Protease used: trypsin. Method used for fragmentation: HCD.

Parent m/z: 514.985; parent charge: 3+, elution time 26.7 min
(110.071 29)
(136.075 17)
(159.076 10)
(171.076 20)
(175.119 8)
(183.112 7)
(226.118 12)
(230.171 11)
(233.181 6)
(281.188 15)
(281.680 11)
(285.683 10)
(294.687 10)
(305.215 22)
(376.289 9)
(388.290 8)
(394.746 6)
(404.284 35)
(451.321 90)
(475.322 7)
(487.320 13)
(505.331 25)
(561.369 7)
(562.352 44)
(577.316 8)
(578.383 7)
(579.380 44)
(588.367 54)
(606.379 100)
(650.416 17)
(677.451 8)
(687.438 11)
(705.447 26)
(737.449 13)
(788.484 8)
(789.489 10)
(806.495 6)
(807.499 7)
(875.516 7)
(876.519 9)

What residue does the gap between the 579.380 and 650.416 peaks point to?
The gap comes to 71.036. The residue that fits is alanine (A), residue mass 71.037.

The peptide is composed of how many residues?
Residues: 9.

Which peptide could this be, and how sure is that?
- [TMTpro]-VTTVTSAQK[TMTpro]	99%

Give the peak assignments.
| m/z | ion |
|---|---|
| 159.076 | internal SA |
| 281.680 | y2-NH3++ |
| 305.215 | intact tag |
| 376.289 | a1 |
| 404.284 | b1 |
| 451.321 | y1 |
| 487.320 | b2-H2O |
| 505.331 | b2 |
| 561.369 | y2-H2O |
| 562.352 | y2-NH3 |
| 578.383 | a3 |
| 579.380 | y2 |
| 588.367 | b3-H2O |
| 606.379 | b3 |
| 650.416 | y3 |
| 677.451 | a4 |
| 687.438 | b4-H2O |
| 705.447 | b4 |
| 737.449 | y4 |
| 788.484 | b5-H2O |
| 806.495 | b5 |
| 875.516 | b6-H2O |

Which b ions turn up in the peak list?
b1, b2, b3, b4 and b5.